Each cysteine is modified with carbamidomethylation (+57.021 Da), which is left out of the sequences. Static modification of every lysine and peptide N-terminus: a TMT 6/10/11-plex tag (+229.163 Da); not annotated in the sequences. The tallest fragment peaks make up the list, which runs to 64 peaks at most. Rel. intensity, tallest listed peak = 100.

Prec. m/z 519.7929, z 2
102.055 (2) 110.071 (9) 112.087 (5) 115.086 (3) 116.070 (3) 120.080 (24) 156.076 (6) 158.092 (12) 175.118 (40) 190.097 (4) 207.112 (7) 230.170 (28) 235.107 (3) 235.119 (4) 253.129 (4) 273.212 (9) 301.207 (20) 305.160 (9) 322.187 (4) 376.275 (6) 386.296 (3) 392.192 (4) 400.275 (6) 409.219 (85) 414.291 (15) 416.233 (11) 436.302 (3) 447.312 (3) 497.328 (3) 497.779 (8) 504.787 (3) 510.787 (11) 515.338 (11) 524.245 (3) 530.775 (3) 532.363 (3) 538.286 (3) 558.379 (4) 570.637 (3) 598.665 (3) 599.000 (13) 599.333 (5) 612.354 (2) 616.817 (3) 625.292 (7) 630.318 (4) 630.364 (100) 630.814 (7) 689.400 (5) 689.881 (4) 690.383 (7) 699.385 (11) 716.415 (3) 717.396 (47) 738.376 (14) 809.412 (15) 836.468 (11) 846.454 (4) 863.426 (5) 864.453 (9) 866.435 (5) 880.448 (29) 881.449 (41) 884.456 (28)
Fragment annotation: y1 +R = 175.12, y2 +F = 322.19, y3 +S = 409.22, y4 +D = 524.25, y5 +T = 625.29, y6 +L = 738.38, b1 +A = 301.21, b2 +L = 414.29, b3 +T = 515.34, b4 +D = 630.36, b5 +S = 717.40, y1-NH3 = 158.09, y2-NH3 = 305.16, y3-NH3 = 392.19, b3-H2O = 497.33, b4-H2O = 612.35, b5-H2O = 699.39, b6-H2O = 846.45, a1 = 273.21, a2 = 386.30, a5 = 689.40, parent-H2O^2 = 510.79, internal-SF-CO = 207.11, internal-SF = 235.11, immonium R-NH3 = 112.09, immonium F = 120.08, whole tag = 230.17
Shortlist:
- ALTDSFR (0.99)
Mass error: +0.4 ppm
Matched intensity: 63%
Backbone bonds with an ion: 6 of 6
Protein: EF-hand domain-containing protein (SRI, A0ABI7WBZ3)
Order not fixed by the main ion series: none

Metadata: The sample comes from Felis catus. Sample details: material: kidney cortex. Digestion enzyme: trypsin. Instrument: Orbitrap Fusion Lumos.